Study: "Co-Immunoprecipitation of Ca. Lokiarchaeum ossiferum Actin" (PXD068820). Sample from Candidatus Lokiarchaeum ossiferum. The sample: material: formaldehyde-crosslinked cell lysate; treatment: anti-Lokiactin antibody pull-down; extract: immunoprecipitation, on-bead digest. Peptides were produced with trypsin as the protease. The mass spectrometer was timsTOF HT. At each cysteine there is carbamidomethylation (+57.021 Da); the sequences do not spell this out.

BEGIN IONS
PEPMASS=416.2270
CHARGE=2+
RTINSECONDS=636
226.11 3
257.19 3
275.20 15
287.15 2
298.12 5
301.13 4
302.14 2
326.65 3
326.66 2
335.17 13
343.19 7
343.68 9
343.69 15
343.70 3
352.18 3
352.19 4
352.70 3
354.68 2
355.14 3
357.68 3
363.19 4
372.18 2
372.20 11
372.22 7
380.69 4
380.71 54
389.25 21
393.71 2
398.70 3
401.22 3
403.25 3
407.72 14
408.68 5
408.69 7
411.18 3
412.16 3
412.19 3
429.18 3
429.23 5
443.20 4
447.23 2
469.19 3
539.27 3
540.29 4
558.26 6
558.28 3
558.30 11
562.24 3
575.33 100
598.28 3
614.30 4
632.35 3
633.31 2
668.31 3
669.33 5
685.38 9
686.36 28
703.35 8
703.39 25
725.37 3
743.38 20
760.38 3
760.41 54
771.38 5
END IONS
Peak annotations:
275.20: y2
389.25: y3
575.33: y4
703.39: y5
352.19: y5^2
760.41: y6
380.71: y6^2
443.20: b4
372.22: y3-NH3
558.30: y4-NH3
686.36: y5-NH3
343.69: y5-NH3^2
743.38: y6-NH3
372.20: y6-NH3^2
668.31: b6-NH3
407.72: parent-NH3^2
301.13: internal WN
429.18: internal QWN
429.23: internal WNK
Matches:
#1 AGQWNKK	99%
Monoisotopic mass: 830.4399 Da
Share of listed intensity explained: 69%
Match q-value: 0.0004
From protein: Glyoxylate reductase (NEF87_002044, A0ABY6HQJ2)
Protein positions: 129-135